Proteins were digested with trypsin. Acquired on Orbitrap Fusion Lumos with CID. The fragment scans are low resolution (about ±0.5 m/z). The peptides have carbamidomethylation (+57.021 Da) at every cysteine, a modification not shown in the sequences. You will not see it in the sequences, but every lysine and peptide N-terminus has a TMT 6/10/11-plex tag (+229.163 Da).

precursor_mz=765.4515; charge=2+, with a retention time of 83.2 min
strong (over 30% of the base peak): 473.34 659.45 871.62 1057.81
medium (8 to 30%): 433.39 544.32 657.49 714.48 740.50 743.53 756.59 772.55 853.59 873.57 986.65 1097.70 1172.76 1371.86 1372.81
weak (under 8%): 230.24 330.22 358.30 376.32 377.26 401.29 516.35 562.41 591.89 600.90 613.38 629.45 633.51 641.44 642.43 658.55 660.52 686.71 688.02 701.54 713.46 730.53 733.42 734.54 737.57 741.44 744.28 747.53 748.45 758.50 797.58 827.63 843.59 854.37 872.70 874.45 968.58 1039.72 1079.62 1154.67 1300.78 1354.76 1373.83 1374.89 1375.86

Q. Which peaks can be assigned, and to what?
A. y1 376.32, y2 433.39, y3 562.41, y4 659.45, y5 772.55, y6 873.57, y7 986.65, y8 1057.81, y9 1172.76, b2 473.34, b3 544.32, b4 657.49, b5 758.50, b6 871.62, b8 1097.70, b9 1154.67, y4-H2O 641.44, y4-NH3 642.43, y8-H2O 1039.72, b5-H2O 740.50, b6-H2O 853.59, b8-H2O 1079.62, a1 330.22, a3 516.35, a4 629.45, a5 730.53, a6 843.59, prec-H2O++ 756.59, y1 isotope 377.26, b4 isotope 658.55, y4 isotope 660.52, b6 isotope 872.70, y6 isotope 874.45

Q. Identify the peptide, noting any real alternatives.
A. QDALTLPEGK
Posterior probability: 99%
Other possibilities: none

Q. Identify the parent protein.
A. E3 ubiquitin-protein ligase SHPRH (SHPRH, Q149N8), residues 397 to 406.